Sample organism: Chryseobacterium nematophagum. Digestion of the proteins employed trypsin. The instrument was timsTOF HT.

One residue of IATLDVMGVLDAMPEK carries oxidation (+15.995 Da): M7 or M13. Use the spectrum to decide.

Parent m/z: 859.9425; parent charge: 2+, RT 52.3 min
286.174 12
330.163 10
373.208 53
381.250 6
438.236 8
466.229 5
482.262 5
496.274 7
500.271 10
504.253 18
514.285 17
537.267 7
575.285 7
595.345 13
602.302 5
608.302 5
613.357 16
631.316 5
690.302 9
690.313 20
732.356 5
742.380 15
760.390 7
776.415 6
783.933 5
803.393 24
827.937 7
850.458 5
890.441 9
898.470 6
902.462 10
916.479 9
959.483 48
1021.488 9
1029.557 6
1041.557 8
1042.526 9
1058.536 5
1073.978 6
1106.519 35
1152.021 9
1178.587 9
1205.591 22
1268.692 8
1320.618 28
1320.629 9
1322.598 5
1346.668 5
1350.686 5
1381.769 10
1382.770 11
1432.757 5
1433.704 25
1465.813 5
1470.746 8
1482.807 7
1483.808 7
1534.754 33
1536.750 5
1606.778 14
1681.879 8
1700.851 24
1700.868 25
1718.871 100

The answer is M7, corresponding to IATLDVM(ox)GVLDAMPEK. The observation of y4 at 504.253, y6 at 690.313 and y9 at 959.483 is consistent with M7 and inconsistent with M13.

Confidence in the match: high, 99%
Fragment annotation: 286.174 = b3, 330.163 = int TLD, 373.208 = y3, 381.250 = b4-H2O, 496.274 = b5-H2O, 504.253 = y4, 514.285 = b5, 575.285 = y5, 595.345 = b6-H2O, 613.357 = b6, 690.313 = y6, 742.380 = b7-H2O, 760.390 = b7, 803.393 = y7, 827.937 = prec-CH4SO²⁺, 898.470 = b9-H2O, 902.462 = y8, 916.479 = b9, 959.483 = y9, 1029.557 = b10, 1042.526 = y10-CH4SO, 1106.519 = y10, 1205.591 = y11, 1320.618 = y12, 1346.668 = b13, 1433.704 = y13, 1470.746 = y14-CH4SO, 1534.754 = y14, 1718.871 = prec